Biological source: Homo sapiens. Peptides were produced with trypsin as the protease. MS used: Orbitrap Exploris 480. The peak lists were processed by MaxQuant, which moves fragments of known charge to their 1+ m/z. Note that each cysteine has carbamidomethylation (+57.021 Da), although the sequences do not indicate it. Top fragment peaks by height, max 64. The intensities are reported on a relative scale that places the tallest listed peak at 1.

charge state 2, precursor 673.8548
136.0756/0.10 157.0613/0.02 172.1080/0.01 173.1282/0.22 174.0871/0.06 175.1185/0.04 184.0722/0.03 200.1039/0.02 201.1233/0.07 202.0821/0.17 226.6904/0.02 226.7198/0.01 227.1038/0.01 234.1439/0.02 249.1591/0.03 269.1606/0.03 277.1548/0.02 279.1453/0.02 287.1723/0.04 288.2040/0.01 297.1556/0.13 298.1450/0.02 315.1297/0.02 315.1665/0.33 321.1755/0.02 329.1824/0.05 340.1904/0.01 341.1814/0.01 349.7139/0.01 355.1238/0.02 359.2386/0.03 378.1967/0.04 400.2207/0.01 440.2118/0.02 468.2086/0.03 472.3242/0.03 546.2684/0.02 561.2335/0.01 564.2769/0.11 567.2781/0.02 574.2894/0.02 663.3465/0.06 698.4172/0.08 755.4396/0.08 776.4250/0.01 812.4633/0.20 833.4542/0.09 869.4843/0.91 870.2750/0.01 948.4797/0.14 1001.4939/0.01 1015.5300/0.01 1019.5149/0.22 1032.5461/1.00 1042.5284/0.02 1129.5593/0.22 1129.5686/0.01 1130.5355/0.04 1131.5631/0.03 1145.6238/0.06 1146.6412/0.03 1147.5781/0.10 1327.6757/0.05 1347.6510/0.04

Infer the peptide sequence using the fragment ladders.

Precursor m/z 673.8548, charge 2+, neutral mass 1345.695 Da.

We read the y series from the C-terminus, starting from water plus a proton (19.018):
y1 175.1185: +156.1007 = R
y2 288.2040: +113.0855 = L/I
y3 359.2386: +71.0346 = A
y4 472.3242: +113.0856 = L/I
y6 698.4172: +226.0930 = a mass that would fit E + P
y7 755.4396: +57.0224 = G
y8 812.4633: +57.0237 = G
y9 869.4843: +57.0210 = G
y10 1032.5461: +163.0618 = Y
y11 1145.6238: +113.0777 = L/I
Whole peptide (MH+) minus the last y ion: 201.08 = a mass that would fit N + S

The b-ion series, read from the N-terminus, with a start of 1.007 (one proton):
b2 202.0821: +201.0748 = a mass that would fit N + S
b3 315.1665: +113.0844 = L/I

These singly charged ions give only part of the sequence: [gap 201.0748]LYGGG[gap 226.0930]LALR. I and L are not distinguished.

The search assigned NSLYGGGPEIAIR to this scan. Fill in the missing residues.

201.0748: NS, 201.075 by calculation
226.0930: PE, 226.095 by calculation
Calculated mass 1345.699 Da; observed 1345.695 Da.

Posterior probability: 0.99
Peak annotations:
| m/z | ion |
|---|---|
| 175.1185 | y1 |
| 288.2040 | y2 |
| 359.2386 | y3 |
| 472.3242 | y4 |
| 698.4172 | y6 |
| 349.7139 | y6²⁺ |
| 755.4396 | y7 |
| 812.4633 | y8 |
| 869.4843 | y9 |
| 1032.5461 | y10 |
| 1145.6238 | y11 |
| 202.0821 | b2 |
| 315.1665 | b3 |
| 1015.5300 | y10-NH3 |
| 184.0722 | b2-H2O |
| 297.1556 | b3-H2O |
| 174.0871 | a2 |
| 287.1723 | a3 |
| 173.1282 | int(SL-CO) |
| 201.1233 | int(SL) |
| 227.1038 | int(PE) |
| 249.1591 | int(LY-CO) |
| 277.1548 | int(LY) |
| 136.0756 | Imm-Y |